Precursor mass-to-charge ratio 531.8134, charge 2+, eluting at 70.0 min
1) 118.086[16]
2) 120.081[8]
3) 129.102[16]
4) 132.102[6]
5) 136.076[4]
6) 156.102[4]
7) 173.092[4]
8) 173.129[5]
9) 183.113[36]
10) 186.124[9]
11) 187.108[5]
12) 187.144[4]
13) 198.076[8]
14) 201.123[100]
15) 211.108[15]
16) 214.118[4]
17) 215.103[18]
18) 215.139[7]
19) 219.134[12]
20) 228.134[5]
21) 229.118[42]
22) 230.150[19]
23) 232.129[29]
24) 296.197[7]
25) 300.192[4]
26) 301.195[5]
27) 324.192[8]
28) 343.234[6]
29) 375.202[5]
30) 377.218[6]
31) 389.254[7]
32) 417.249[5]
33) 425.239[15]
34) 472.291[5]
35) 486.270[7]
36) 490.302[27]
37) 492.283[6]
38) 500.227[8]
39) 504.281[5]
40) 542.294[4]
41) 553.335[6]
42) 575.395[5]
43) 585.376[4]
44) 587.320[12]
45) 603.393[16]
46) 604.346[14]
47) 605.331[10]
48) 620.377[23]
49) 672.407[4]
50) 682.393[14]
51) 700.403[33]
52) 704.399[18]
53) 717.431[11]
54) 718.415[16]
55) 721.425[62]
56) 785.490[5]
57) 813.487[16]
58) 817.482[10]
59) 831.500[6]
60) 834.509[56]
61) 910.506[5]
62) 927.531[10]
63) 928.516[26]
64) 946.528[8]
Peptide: EVITKFINV 0.99
Mods: none
Elemental formula: C50H83N11O14
Precursor error: +0.1 ppm
Bonds covered: 7 of 8
From protein: Ras guanyl-releasing protein 3 (RASGRP3, Q8IV61)
Residues: 220-228
Neutral mass: 1061.612 Da
Peak assignments:
  118.086 y1 +V
  232.129 y2 +N
  492.283 y4 +FI
  620.377 y5 +K
  721.425 y6 +T
  834.509 y7 +I
  229.118 b2 +EV
  718.415 b6
  831.500 b7 +I
  214.118 y2-H2O
  215.103 y2-NH3
  704.399 y6-NH3
  817.482 y7-NH3
  211.108 b2-H2O
  324.192 b3-H2O
  425.239 b4-H2O
  553.335 b5-H2O
  700.403 b6-H2O
  813.487 b7-H2O
  927.531 b8-H2O
  928.516 b8-NH3
  201.123 a2
  187.144 int(IT-CO)
  215.139 int(IT)
  228.134 int(IN)
  230.150 int(TK)
  343.234 int(ITK)
  375.202 int(FIN)
  377.218 int(TKF)
  389.254 int(KFI)
  490.302 int(ITKF)
  120.081 immonium F

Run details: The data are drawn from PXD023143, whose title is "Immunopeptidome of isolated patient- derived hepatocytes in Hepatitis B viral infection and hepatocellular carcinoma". Species of origin: Homo sapiens. HLA-I immunoprecipitation from isolated hepatocytes; peptides eluted with 0.15% TFA, 10 kDa filtered, C18/HLB desalted; nanoLC (50 cm C18, 2 h gradient) on Orbitrap Fusion Lumos, positive mode, DDA with HCD fragmentation. Experimental condition: extract: HLA-I bound peptides (immunoprecipitation). Digestion enzyme: none used. MS/MS on Orbitrap Fusion Lumos, fragmentation by HCD.